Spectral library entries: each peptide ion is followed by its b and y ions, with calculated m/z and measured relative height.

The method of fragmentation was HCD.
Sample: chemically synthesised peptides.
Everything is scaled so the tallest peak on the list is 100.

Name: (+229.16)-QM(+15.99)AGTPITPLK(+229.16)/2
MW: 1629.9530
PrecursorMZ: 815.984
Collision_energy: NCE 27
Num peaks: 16
358.229 40 b1
376.276 60 y1
489.360 3 y2
505.264 22 b2
576.301 17 b3
586.413 100 y3
633.323 9 b4
687.460 40 y4
734.370 73 b5
897.597 92 y6
944.507 22 b7
998.645 8 y7
1045.555 31 b8
1055.666 18 y8
1126.703 11 y9
1255.692 11 b10

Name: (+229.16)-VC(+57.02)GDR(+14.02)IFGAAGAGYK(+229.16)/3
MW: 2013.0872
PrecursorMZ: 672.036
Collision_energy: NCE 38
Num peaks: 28
270.173 6 y2²⁺
329.239 50 b1
376.276 100 y1
416.221 33 b5²⁺
472.763 9 b6²⁺
489.269 19 b2
539.339 39 y2
546.291 15 b3
574.808 10 b8²⁺
596.361 98 y3
610.326 20 b9²⁺
645.845 15 b10²⁺
661.318 82 b4
667.398 37 y4
674.356 19 b11²⁺
677.396 69 y11²⁺
709.874 18 b12²⁺
724.419 94 y5
738.385 44 b13²⁺
763.420 15 y13²⁺
795.456 54 y6
819.917 14 b14²⁺
843.435 52 y14²⁺
866.493 22 y7
923.515 51 y8
944.518 9 b6
1070.583 25 y9
1183.667 15 y10

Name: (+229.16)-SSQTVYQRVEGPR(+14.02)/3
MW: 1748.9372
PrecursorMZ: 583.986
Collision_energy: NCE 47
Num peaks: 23
172.108 28 y3²⁺
189.135 67 y1
286.187 9 y2
317.202 25 b1
343.209 60 y3
364.214 4 y6²⁺
404.234 47 b2
428.243 4 y7²⁺
472.251 17 y4
509.775 4 y8²⁺
532.293 100 b3
559.309 3 y9²⁺
571.320 23 y5
590.320 11 b8²⁺
609.833 6 y10²⁺
633.341 78 b4
704.375 8 b10²⁺
717.378 6 y12²⁺
732.409 34 b5
732.886 4 b11²⁺
781.412 6 b12²⁺
895.472 8 b6
1023.531 4 b7

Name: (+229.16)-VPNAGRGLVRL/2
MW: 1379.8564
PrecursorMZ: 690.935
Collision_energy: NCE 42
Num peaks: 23
288.203 5 y2
329.239 100 b1
387.271 3 y3
412.751 2 b6²⁺
426.291 2 b2
441.261 2 b7²⁺
497.803 2 b8²⁺
500.355 2 y4
526.820 14 y10²⁺
540.334 6 b3
547.338 5 b9²⁺
557.377 8 y5
611.371 4 b4
625.388 19 b10²⁺
668.393 5 b5
713.478 1 y6
770.500 1 y7
824.494 6 b6
841.537 2 y8
881.515 1 b7
955.580 1 y9
994.600 2 b8
1052.632 26 y10